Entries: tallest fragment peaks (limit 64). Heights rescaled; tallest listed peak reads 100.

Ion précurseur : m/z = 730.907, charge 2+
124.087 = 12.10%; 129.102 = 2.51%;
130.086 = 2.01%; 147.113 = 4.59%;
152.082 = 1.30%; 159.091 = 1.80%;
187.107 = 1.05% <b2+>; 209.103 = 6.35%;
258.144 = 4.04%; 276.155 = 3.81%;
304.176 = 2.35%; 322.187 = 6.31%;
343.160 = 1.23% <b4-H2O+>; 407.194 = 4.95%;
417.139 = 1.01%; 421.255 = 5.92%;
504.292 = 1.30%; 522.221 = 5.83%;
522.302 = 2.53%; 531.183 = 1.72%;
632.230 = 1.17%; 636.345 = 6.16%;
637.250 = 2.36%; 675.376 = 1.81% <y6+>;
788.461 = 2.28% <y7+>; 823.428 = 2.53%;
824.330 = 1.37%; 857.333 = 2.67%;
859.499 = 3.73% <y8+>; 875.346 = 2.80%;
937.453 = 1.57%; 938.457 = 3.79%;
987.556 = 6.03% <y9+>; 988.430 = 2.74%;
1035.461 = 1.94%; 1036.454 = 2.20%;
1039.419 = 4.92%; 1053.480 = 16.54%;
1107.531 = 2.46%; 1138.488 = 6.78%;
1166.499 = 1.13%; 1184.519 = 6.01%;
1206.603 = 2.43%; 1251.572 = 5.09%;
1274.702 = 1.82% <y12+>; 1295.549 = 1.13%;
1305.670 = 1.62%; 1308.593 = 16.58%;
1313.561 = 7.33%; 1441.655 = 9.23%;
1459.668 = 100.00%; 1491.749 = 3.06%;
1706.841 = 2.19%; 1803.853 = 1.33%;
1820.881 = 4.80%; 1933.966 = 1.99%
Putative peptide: SVSSIQALQATISR (90%)
Modified residues: none
From protein: Ubiquitin-associated and SH3 domain-containing protein A (Ubash3a, Q3V3E1)
Order taken from the database: S1-V2, S3-I5, Q9-R14

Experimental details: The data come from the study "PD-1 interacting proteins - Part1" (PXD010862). Material from Mus musculus was analysed. Digest: trypsin. Source instrument: Orbitrap Fusion Lumos. The peak lists were processed by MaxQuant, which moves fragments of known charge to their 1+ m/z.